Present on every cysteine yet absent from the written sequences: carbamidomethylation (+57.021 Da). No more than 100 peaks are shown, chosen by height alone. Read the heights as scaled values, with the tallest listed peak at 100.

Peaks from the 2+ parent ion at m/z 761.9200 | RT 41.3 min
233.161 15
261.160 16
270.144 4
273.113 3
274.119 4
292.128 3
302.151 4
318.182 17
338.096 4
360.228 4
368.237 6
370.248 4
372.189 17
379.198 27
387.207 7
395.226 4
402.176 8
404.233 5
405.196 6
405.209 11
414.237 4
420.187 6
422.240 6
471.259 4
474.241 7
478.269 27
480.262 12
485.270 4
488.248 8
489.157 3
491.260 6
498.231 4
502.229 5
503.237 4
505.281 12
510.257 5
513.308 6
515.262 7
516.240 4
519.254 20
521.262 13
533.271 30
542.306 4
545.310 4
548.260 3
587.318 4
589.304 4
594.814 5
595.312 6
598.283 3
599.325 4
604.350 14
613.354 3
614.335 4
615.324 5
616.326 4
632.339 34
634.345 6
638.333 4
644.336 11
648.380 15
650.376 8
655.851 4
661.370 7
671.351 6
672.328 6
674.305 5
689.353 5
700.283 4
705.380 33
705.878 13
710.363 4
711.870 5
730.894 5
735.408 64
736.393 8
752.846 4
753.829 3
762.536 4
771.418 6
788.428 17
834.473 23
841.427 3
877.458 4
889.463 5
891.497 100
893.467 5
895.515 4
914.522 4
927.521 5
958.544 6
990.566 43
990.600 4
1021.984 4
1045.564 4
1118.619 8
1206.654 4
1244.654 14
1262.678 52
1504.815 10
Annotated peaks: {"233.161": "a2+", "261.160": "b2+", "274.119": "int FGS-H2O", "292.128": "int FGS", "318.182": "b3+", "372.189": "int GSQV", "379.198": "y3+", "387.207": "b4-H2O+", "405.209": "b4+", "420.187": "int FGSQ", "478.269": "y4+", "515.262": "b5-H2O+", "516.240": "b5-NH3+", "533.271": "b5+", "594.814": "y12-NH3++", "595.312": "y12-NH3++ isotope", "614.335": "b6-H2O+", "615.324": "b6-NH3+", "616.326": "b6-NH3+ isotope", "632.339": "b6+", "648.380": "y6+", "661.370": "a7+", "671.351": "b7-H2O+", "672.328": "b7-NH3+", "689.353": "b7+", "705.380": "y14++", "705.878": "y14++ isotope", "735.408": "y7+", "788.428": "b8+", "834.473": "y8+", "891.497": "y9+", "990.566": "y10+", "1045.564": "b11+", "1118.619": "y11+", "1244.654": "y13-H2O+", "1262.678": "y13+"}
Peptide: IFGSQVGVSGIVMTK, very high, 99%
Modifications: none | Elemental formula: C68H115N17O20S | Theoretical neutral mass: 1521.8225 Da | Mass error: +1.9 ppm | Share of listed intensity explained: 65% | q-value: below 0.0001 | From protein: Signal recognition particle receptor FtsY (ftsY, A0A0H3CEE0) | Residues: 249-263 | Measured neutral mass: 1521.825 Da

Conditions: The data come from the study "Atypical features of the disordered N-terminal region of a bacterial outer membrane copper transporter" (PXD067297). In terms of species, the sample is from Caulobacter vibrioides NA1000. Conditions of this sample: strain: NA1000; medium: PYE. The peptides come from proteins digested with trypsin. Instrument for these spectra: timsTOF Pro.